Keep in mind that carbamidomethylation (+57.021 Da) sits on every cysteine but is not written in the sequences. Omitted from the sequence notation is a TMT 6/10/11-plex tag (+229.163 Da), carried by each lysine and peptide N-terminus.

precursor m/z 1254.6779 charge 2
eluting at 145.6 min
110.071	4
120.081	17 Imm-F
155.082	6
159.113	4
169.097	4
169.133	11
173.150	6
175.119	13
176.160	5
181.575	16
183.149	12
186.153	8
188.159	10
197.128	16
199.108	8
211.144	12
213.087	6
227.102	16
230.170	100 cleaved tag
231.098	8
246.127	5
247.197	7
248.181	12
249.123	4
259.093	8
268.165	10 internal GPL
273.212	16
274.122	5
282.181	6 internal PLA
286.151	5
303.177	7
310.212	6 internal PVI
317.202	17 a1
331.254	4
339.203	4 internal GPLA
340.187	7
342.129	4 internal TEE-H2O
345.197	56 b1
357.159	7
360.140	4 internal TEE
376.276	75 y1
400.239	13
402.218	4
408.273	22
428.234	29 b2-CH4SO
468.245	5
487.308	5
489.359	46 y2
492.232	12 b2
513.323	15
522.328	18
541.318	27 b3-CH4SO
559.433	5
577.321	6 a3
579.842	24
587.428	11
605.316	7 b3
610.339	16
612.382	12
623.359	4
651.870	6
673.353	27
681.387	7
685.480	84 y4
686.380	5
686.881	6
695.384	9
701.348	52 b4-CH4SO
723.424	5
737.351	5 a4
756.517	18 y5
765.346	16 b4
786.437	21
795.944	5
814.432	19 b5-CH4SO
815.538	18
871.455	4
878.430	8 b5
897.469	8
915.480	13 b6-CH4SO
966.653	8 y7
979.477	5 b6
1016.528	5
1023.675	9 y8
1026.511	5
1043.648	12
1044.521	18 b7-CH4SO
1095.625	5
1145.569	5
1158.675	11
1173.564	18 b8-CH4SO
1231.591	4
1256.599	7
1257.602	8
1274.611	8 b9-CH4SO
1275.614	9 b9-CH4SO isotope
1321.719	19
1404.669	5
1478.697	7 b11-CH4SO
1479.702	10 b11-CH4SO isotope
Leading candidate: DM(ox)LCITEETFGPLAPVIK
Estimated probability: 0.99
Chemical formula: C107[13C]8H188N22[15N]2O33S2
Mass error: -0.3 ppm
Share of listed intensity explained: 54%
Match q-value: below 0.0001
Source protein: Succinate-semialdehyde dehydrogenase, mitochondrial (Aldh5a1, Q8BWF0)
Organism: Mus musculus
Order taken from the database: E7-F10, P12-L13, P15-V16

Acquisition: Organism: Mus musculus. Sample conditions: strain: C57BL/6J background; material: hippocampus; time: postnatal day 20; extract: total proteome (phospho-enrichment flow-through), high-pH reversed-phase fraction; tmt mix: 5 control and 5 Ndr1/2 double knockout hippocampi; fraction: high-pH fraction 4. The protease used was trypsin. Spectra from Orbitrap Eclipse, fragmentation method HCD.